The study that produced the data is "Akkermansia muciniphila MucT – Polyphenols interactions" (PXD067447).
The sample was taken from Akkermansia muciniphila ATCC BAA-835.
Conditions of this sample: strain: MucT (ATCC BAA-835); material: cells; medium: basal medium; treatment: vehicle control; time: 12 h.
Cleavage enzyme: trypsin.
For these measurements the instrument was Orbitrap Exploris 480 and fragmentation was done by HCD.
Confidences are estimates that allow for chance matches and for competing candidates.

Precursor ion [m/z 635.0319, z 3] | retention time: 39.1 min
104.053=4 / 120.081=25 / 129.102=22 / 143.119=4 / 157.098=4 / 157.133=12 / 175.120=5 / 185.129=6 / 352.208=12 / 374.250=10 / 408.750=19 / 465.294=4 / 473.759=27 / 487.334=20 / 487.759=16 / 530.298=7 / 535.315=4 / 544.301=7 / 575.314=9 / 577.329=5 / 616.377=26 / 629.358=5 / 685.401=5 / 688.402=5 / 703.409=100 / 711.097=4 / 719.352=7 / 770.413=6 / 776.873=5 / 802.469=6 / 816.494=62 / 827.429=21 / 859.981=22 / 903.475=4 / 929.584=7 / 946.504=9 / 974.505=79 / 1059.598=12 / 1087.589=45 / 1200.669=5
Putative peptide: ALDNRLSGFILSEIARK - 99%
Modified residues: none | Monoisotopic mass: 1902.0687 Da | Share of listed intensity explained: 86% | Cleavages seen: 10 of 16 | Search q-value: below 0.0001 | Source protein: Peptidase M42 family protein (Amuc_0537, B2UP05) | Protein positions: 178-194
Annotation:
| m/z | ion |
|---|---|
| 703.409 | y6 |
| 974.505 | b9 |
| 816.494 | y7 |
| 1087.589 | b10 |
| 616.377 | y5 |
| 120.081 | imm(F) |
| 129.102 | y1-H2O |
| 859.981 | y15^2 |
| 827.429 | b8 |
| 487.334 | y4 |
| 408.750 | y7^2 |
| 487.759 | b9^2 |
| 157.133 | a2 |
| 352.208 | y6^2 |
| 1059.598 | a10 |
| 374.250 | y3 |
| 946.504 | a9 |
| 544.301 | b10^2 |
| 929.584 | y8 |
| 185.129 | b2 |
| 802.469 | y14^2 |
| 770.413 | b7 |
| 1200.669 | b11 |
| 685.401 | y6-H2O |
| 629.358 | p-NH3^3 |
| 465.294 | y8^2 |
| 535.315 | y14^3 |